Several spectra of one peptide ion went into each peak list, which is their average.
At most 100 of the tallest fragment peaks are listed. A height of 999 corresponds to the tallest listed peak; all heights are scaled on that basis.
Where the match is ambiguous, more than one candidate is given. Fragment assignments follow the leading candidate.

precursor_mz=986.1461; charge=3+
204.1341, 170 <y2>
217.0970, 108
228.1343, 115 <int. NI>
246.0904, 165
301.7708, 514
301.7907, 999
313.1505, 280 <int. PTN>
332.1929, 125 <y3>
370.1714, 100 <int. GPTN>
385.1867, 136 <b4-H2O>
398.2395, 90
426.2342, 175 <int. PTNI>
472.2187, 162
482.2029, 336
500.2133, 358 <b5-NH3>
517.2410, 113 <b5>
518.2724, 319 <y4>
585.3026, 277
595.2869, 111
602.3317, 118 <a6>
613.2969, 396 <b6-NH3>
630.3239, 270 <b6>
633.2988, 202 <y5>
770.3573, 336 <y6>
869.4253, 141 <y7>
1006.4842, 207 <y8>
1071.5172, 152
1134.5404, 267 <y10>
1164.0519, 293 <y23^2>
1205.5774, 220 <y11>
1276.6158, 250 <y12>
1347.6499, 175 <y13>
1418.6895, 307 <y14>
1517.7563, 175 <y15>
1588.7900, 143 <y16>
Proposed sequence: FGPTNIWDTAAGHAVAAAAGAHVHDWQGK
Confidence: 99%
Other contenders: n/a
Modified residues: none | Chemical formula: C133H190N40O38 | Share of listed intensity explained: 65% | Cleavages seen: 16 of 28 | From protein: 3'(2'),5'-bisphosphate nucleotidase CysQ (cysQ, P22255) | Location: 198-226 | Protein's organism: Escherichia coli | Order taken from the database: F1-N5, W7-H13, G20-A21, G28-K29

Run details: This one is from Escherichia coli. Method used for fragmentation: HCD.